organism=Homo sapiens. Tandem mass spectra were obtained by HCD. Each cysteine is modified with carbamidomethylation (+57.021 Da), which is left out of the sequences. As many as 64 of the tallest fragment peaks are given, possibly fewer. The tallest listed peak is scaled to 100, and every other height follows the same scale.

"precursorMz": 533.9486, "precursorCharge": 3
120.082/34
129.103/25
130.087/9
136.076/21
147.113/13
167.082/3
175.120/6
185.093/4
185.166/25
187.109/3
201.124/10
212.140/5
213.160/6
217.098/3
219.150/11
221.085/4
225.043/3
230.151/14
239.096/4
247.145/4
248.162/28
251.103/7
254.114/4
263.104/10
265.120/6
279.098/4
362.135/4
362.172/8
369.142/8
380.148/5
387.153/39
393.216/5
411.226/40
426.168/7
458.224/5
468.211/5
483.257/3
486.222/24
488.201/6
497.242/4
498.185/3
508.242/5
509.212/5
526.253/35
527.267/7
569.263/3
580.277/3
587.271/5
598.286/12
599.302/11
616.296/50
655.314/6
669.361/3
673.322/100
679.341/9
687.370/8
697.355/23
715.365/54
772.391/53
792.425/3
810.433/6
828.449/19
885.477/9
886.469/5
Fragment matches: 673.322: y5; 715.365: b7; 772.391: y6; 616.296: b6; 411.226: y3; 387.153: internal PSSD; 526.253: y4; 120.082: imm. F; 248.162: y2; 129.103: y1-H2O; 185.166: internal VL-CO; 486.222: internal PSSDV; 697.355: b7-H2O; 136.076: imm. Y; 828.449: b8; 230.151: b2; 147.113: y1; 598.286: b6-H2O; 599.302: internal PSSDVL; 219.150: internal VF-CO; 263.104: internal FD; 885.477: y7; 130.087: y1-NH3; 362.172: internal VFD; 687.370: a7; 251.103: internal DY-CO; 426.168: internal FDY; 810.433: b8-H2O; 213.160: internal VL; 655.314: y5-H2O; 265.120: internal YT; 212.140: b2-H2O; 393.216: y3-H2O; 380.148: internal DYT; 508.242: y4-H2O; 247.145: internal VF; 185.093: internal PS; 279.098: internal DY; 362.135: internal DYT-H2O; 483.257: b5-H2O; 167.082: internal PS-H2O
Suggested sequence: KTPSSDVLVFDYTK [99%]
Elemental formula: C73H114N16O24
Share of listed intensity explained: 87%
Neutral mass: 1598.824 Da
Order not fixed by the main ion series: K1-T2, P3-D6